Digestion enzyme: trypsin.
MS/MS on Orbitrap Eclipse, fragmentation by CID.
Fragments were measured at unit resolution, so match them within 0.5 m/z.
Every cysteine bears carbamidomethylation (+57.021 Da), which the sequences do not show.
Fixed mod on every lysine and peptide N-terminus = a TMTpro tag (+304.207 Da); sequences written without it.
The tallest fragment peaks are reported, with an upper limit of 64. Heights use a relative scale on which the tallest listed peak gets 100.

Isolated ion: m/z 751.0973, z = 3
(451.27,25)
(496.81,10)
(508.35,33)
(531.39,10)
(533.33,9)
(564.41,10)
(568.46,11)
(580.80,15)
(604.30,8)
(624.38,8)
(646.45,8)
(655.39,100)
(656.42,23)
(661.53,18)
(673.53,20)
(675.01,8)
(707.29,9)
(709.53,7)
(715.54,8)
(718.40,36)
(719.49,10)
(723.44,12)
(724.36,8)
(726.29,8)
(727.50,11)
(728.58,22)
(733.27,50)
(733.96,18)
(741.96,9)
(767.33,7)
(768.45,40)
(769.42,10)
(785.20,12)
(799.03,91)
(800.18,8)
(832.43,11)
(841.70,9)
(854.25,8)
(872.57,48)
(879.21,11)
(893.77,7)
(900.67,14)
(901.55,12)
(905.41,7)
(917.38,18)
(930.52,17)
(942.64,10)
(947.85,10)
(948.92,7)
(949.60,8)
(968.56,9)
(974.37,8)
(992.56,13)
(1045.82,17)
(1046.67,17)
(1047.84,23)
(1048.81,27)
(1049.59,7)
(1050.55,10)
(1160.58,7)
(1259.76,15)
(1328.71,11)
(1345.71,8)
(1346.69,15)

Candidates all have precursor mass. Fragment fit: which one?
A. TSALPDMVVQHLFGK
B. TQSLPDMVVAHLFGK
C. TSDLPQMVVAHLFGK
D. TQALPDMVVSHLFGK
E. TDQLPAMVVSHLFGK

Pick D, TQALPDMVVSHLFGK.

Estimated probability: 99%
Explained peaks: 451.27 y1; 496.81 y6^2+; 508.35 y2; 531.39 b7^2+; 580.80 b8^2+; 655.39 y3; 656.42 y3 M+1; 661.53 y9^2+; 718.40 b4; 719.49 b4 M+1; 733.27 b11-H2O^2+; 767.33 y11^2+; 768.45 y4; 769.42 y4 M+1; 799.03 b12^2+; 872.57 b13^2+; 905.41 y5; 930.52 b6; 992.56 y6; 1160.58 b8; 1259.76 b9; 1328.71 b10-H2O; 1346.69 b10